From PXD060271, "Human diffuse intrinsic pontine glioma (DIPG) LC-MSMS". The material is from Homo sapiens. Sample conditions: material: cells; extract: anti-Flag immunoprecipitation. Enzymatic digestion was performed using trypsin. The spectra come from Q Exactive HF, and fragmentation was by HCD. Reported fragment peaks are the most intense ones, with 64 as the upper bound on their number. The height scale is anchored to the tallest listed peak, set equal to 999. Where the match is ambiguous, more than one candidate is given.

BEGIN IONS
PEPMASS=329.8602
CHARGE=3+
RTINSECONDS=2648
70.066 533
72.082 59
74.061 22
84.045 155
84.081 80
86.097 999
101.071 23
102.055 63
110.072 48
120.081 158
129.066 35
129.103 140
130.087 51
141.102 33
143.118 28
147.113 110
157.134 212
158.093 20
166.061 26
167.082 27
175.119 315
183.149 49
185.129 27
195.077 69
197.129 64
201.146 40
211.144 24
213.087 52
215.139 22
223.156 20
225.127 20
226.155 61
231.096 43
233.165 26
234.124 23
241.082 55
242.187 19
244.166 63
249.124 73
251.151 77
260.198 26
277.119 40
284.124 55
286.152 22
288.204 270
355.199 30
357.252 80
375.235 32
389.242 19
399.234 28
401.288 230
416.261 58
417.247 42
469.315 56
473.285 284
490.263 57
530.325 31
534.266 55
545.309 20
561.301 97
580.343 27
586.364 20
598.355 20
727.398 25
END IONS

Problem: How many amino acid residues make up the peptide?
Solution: Number of residues: 9.

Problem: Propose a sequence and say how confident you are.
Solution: IHPEGPPLK (prob. 0.99)

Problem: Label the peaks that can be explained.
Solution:
immonium L/I: 86.097
immonium P: 70.066
immonium E-H2O: 84.045
y1-H2O: 129.103
y1: 147.113
immonium K-NH3: 84.081
y3: 357.252
b2: 251.151
immonium E: 102.055
int. PEG: 284.124
b5: 534.266
y1-NH3: 130.087
immonium H: 110.072
y2: 260.198
y1²⁺: 74.061
a2: 223.156
y2-H2O: 242.187

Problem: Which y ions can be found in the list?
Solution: y1, y2 and y3.

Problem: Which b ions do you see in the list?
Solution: b2 and b5.